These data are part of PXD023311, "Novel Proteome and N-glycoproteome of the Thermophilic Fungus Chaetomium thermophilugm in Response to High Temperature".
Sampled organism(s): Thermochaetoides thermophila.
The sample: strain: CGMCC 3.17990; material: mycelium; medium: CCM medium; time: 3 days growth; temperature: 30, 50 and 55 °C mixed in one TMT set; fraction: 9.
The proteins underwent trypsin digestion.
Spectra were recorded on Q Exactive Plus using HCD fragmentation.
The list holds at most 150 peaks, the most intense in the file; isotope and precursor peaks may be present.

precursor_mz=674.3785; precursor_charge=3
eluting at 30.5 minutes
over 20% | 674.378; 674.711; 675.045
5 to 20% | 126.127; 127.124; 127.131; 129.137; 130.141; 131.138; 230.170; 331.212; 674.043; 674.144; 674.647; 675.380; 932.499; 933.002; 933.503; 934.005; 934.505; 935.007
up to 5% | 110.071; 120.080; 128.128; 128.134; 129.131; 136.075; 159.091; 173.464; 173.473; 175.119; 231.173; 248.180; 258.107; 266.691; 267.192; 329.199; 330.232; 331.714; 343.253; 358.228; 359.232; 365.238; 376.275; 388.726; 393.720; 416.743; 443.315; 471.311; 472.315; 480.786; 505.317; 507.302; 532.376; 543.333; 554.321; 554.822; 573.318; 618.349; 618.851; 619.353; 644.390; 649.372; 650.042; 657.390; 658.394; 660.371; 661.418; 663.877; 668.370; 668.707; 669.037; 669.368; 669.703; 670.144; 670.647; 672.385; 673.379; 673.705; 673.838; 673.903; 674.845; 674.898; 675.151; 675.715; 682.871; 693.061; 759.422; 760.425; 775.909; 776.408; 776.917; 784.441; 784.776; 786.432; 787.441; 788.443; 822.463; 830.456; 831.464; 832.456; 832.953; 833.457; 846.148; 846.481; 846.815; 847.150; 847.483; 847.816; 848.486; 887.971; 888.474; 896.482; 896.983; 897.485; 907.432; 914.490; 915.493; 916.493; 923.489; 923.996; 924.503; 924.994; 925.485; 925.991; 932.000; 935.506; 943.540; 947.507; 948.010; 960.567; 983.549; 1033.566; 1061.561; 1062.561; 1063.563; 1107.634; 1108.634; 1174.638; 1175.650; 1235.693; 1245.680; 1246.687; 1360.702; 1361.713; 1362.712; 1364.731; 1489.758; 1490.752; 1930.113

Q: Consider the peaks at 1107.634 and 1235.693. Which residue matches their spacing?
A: The peaks are 128.059 apart, matching glutamine (Q) with residue mass 128.059.

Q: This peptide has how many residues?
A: It has 12 residues.

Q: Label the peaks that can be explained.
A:
175.119 y1
532.376 y2
266.691 y2^2
661.418 y3
331.212 y3^2
388.726 y4^2
847.483 y5
960.567 y6
480.786 y6^2
1107.634 y7
554.321 y7^2
1235.693 y8
618.349 y8^2
1364.731 y9
682.871 y9^2
775.909 y10^2
832.456 y11^2
358.228 b1
471.311 b2
657.390 b3
786.432 b4
914.490 b5
1061.561 b6
1174.638 b7
1245.680 b8
1360.702 b9
1489.758 b10
644.390 y3-17
759.422 y4-17
830.456 y5-17
943.540 y6-17
896.482 b5-18
330.232 a1
443.315 a2
1033.566 a6
668.370 p-18^3
668.707 p-17^3
674.378 p^3
258.107 internal EQ
120.080 imm(F)
159.091 imm(W)
230.170 cleaved tag
126.127 reporter
127.124 reporter
127.131 reporter
128.128 reporter
128.134 reporter
129.131 reporter
129.137 reporter
130.141 reporter
131.138 reporter
231.173 cleaved tag M+1
267.192 y2^2 M+1
331.714 y3^2 M+1
359.232 b1 M+1
472.315 b2 M+1
554.822 y7^2 M+1
618.851 y8^2 M+1
619.353 y8^2 M+2
658.394 b3 M+1
669.037 p-17^3 M+1
669.368 p-17^3 M+2
669.703 p-17^3 M+3
674.711 p^3 M+1
675.045 p^3 M+2
675.380 p^3 M+3
760.425 y4-17 M+1
776.408 y10^2 M+1
787.441 b4 M+1
788.443 b4 M+2
831.464 y5-17 M+1
832.953 y11^2 M+1
833.457 y11^2 M+2
848.486 y5 M+1
897.485 b5-18 M+1
915.493 b5 M+1
916.493 b5 M+2
1062.561 b6 M+1
1063.563 b6 M+2
1108.634 y7 M+1
1175.650 b7 M+1
1246.687 b8 M+1
1361.713 b9 M+1
1362.712 b9 M+2
1490.752 b10 M+1

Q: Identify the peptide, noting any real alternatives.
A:
  (tmt)-QLWEQFLADEK(tmt)R: 99%

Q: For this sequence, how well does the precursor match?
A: By calculation the m/z is 674.3789, which means an error of -0.5 ppm.

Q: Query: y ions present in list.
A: y1, y2, y3, y4, y5, y6, y7, y8, y9, y10 and y11.

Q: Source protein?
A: Putative RNA-binding protein (CTHT_0016200, G0S271, Chaetomium thermophilum), residues 551 to 562.